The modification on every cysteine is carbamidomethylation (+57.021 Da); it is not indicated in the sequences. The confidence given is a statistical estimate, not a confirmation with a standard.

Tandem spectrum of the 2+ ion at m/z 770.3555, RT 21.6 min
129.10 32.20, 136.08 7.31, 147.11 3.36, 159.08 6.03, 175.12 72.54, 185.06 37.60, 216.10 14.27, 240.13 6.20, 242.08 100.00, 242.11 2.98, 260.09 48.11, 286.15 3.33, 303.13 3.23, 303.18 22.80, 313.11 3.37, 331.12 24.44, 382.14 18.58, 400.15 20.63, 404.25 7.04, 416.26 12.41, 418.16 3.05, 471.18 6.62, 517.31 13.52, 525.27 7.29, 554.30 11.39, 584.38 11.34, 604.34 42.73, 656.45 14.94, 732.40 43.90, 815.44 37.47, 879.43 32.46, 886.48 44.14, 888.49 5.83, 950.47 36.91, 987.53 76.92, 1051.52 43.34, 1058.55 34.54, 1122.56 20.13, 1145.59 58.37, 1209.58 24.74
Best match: DSGASATAM[Oxidation]QSTLQR - 99%
Explained intensity: 87%; From protein: adenylate cyclase (LMXM_36_3180, E9AT96); Location: 566-580; Species: Leishmania mexicana; Precursor neutral mass: 1538.696 Da
Ions assigned: 175.12 y1; 303.18 y2; 416.26 y3; 517.31 y4; 604.34 y5; 732.40 y6; 879.43 y7; 950.47 y8; 1051.52 y9; 1122.56 y10; 1209.58 y11; 260.09 b3; 331.12 b4; 418.16 b5; 286.15 y2-NH3; 815.44 y7-CH4SO; 886.48 y8-CH4SO; 987.53 y9-CH4SO; 1058.55 y10-CH4SO; 1145.59 y11-CH4SO; 185.06 b2-H2O; 242.08 b3-H2O; 313.11 b4-H2O; 400.15 b5-H2O; 471.18 b6-H2O; 303.13 a4; 159.08 internal-AS; 216.10 internal-QS

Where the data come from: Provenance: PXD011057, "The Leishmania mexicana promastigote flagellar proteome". Sample organism: Leishmania mexicana MHOM/GT/2001/U1103. The sample: run type: fraction series; time: promastigote stage; material: deflagellated cell bodies; extract: detergent-soluble (1% octylglucoside supernatant); fraction: gel slice 3. Digested with trypsin. The spectra were recorded on Q Exactive.